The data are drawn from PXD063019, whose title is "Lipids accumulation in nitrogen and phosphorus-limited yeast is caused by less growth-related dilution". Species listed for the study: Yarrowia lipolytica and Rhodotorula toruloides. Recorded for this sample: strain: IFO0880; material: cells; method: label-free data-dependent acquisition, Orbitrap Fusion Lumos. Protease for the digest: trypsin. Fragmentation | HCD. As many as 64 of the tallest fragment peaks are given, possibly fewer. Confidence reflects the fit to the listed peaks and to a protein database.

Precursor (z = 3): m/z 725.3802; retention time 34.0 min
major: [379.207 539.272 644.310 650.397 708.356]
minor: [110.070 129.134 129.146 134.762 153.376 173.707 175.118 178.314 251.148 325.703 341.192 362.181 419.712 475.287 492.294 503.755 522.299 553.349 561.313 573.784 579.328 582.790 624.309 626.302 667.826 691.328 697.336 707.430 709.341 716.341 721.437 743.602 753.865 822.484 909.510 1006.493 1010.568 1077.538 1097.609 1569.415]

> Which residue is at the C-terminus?
R (arginine).

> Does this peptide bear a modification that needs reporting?
The answer is no.

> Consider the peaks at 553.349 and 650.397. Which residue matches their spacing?
Gap: 97.048 | Match: proline (P) | Residue mass: 97.053

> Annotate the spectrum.
175.118 -> y1; 553.349 -> y5; 650.397 -> y6; 325.703 -> y6^2; 721.437 -> y7; 822.484 -> y8; 909.510 -> y9; 1010.568 -> y10; 1097.609 -> y11; 644.310 -> b7; 419.712 -> b9^2; 1006.493 -> b11; 503.755 -> b11^2; 1077.538 -> b12; 539.272 -> b12^2; 582.790 -> b13^2; 626.302 -> b7-H2O; 362.181 -> b8-H2O^2; 573.784 -> b13-H2O^2; 624.309 -> b14-H2O^2; 667.826 -> b15-H2O^2; 753.865 -> b17-H2O^2

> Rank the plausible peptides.
RGQGSASPPPAASTSTAPPPAIR 99%

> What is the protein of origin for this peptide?
Uncharacterized protein (FGENESH: predicted gene_5.342, A0A0K3CI94, Rhodotorula toruloides), residues 7 to 29 (shared; other genes: 1).

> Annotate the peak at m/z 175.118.
m/z 175.118 is assigned as y1, that is, the last residue (R), charge 1+.